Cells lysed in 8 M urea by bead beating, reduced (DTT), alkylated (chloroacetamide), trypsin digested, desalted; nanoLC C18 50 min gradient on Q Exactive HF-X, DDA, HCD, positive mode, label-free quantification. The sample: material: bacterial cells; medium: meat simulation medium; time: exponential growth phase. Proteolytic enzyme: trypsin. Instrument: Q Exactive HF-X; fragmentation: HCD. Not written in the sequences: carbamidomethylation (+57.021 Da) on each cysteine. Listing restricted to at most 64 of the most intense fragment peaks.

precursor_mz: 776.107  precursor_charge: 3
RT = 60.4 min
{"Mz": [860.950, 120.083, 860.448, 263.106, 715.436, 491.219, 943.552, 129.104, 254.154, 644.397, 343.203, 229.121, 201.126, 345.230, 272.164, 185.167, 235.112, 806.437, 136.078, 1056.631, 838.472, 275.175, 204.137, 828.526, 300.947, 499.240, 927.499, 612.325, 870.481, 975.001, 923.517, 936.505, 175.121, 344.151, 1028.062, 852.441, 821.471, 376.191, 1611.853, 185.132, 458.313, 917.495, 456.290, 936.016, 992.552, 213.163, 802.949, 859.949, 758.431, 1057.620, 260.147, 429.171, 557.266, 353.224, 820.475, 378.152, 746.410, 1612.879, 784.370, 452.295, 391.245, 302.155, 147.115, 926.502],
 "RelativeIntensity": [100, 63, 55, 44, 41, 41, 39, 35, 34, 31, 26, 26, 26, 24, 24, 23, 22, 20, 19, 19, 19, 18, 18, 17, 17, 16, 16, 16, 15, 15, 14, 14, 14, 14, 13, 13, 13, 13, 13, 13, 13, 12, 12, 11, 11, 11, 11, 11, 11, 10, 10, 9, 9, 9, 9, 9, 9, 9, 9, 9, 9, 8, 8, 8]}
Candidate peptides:
1. ASLALMKPQNSEIDIAWLGIR (near certain, 99%)
Modified residues: none
Theoretical neutral mass: 2325.2515 Da
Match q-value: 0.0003
From protein: Sigma factor regulator C-terminal domain-containing protein (CNY62_00565, A0A1D2LK05)
Location: 250-270
Organism: Brochothrix thermosphacta
Residues whose order the peaks leave open: A1-L3, K7-E12, G19-I20
Peaks accounted for:
y1 175.121
y3 345.230
y4 458.313
y5 644.397
y6 715.436
y7 828.526
y8 943.552
y9 1056.631
y15²⁺ 870.481
y16²⁺ 936.016
y17²⁺ 992.552
y18²⁺ 1028.062
b3 272.164
b4 343.203
b5 456.290
b15 1611.853
b15²⁺ 806.437
y16-NH3²⁺ 927.499
b3-H2O 254.154
b9-NH3 923.517